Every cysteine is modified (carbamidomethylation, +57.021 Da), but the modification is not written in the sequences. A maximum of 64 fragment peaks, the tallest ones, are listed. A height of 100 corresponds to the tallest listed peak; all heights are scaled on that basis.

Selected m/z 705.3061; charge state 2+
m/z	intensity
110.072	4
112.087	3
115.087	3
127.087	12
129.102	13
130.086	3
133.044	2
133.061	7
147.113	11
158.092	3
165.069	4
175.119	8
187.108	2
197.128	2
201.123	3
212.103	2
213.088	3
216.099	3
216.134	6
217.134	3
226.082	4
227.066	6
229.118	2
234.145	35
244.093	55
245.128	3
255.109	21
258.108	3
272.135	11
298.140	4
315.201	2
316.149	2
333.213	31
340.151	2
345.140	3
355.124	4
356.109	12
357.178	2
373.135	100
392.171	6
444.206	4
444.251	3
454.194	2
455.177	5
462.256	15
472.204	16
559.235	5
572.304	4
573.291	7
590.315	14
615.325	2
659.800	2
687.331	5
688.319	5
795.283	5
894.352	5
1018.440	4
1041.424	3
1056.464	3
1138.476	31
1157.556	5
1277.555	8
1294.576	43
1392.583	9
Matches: {"DRPFVCNECGR": 0.99}
Mods: only the fixed ones | Bonds covered: 7 of 10 | Observed mass: 1408.598 Da | Residues the ladder does not order: C6-E8, C9-G10
Ion assignments: [(175.119, "y1"), (392.171, "y3"), (795.283, "y6"), (894.352, "y7"), (1041.424, "y8"), (1138.476, "y9"), (1294.576, "y10"), (272.135, "b2"), (615.325, "b5"), (1018.440, "b8"), (158.092, "y1-NH3"), (1277.555, "y10-NH3"), (255.109, "b2-NH3"), (112.087, "Imm-R-NH3"), (133.044, "Imm-C(cam)")]

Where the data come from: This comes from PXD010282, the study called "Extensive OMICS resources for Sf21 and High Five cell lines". Species in the dataset: Spodoptera frugiperda and Trichoplusia ni. Sample details: strain: Sf21; material: cells; extract: tryptic peptides, high pH reversed-phase prefractionated; method: MaxQuant Andromeda peak list, HCD FTMS. The protease used was trypsin. The peak lists were processed by MaxQuant, which moves fragments of known charge to their 1+ m/z.